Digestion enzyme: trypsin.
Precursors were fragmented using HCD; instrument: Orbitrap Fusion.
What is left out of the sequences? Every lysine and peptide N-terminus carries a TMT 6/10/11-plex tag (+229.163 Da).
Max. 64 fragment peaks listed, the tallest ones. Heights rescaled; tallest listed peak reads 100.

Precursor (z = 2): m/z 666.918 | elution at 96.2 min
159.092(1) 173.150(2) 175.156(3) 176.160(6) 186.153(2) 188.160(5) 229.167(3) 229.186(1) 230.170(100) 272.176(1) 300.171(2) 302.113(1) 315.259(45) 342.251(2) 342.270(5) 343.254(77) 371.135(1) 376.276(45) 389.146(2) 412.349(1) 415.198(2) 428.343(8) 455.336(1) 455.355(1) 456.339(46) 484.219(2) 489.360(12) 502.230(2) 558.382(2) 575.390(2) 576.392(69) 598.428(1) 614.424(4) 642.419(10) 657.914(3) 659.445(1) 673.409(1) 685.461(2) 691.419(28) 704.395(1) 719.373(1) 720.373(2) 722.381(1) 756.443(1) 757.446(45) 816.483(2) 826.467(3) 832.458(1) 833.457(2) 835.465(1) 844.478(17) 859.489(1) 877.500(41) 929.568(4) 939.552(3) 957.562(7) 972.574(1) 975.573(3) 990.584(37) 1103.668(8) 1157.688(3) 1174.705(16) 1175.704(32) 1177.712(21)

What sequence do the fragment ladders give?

For the precursor at m/z 666.918 in charge state 2+, the neutral mass is 1331.821 Da.

Beginning at water plus a proton (19.018), read the y ions from the C-terminus:
y1 376.276: +357.258 = K(+229.16)
y2 489.360: +113.084 = L/I
y3 576.392: +87.032 = S
y4 691.419: +115.027 = D
y5 877.500: +186.081 = W
y6 990.584: +113.084 = L/I
Taking the last y ion from MH+ leaves 342.24 = L/I with the terminal +229.16

Reading from the N-terminal end, the b series starts at a proton (1.007):
b1 343.254: +342.247 = L/I with the terminal +229.16
b2 456.339: +113.085 = L/I
b3 642.419: +186.080 = W
b4 757.446: +115.027 = D
b5 844.478: +87.032 = S
b6 957.562: +113.084 = L/I
Difference between MH+ less water and the last b ion: 357.26 = K(+229.16)

The matching peptide is IIWDSIK; 1331.822 Da is its calculated mass. The mass differences alone cannot distinguish L from I.

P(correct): 99%
Labelled peaks: 159.092 imm(W), 230.170 intact tag, 272.176 internal-IW-CO, 300.171 internal-IW, 302.113 internal-WD, 315.259 a1, 343.254 b1, 371.135 internal-WDS-H2O, 376.276 y1, 389.146 internal-WDS, 415.198 internal-IWD, 428.343 a2, 456.339 b2, 489.360 y2, 502.230 internal-IWDS, 558.382 y3-H2O, 576.392 y3, 614.424 a3, 642.419 b3, 657.914 parent-H2O++, 673.409 y4-H2O, 691.419 y4, 757.446 b4, 816.483 a5, 826.467 b5-H2O, 844.478 b5, 859.489 y5-H2O, 877.500 y5, 929.568 a6, 939.552 b6-H2O, 957.562 b6, 972.574 y6-H2O, 990.584 y6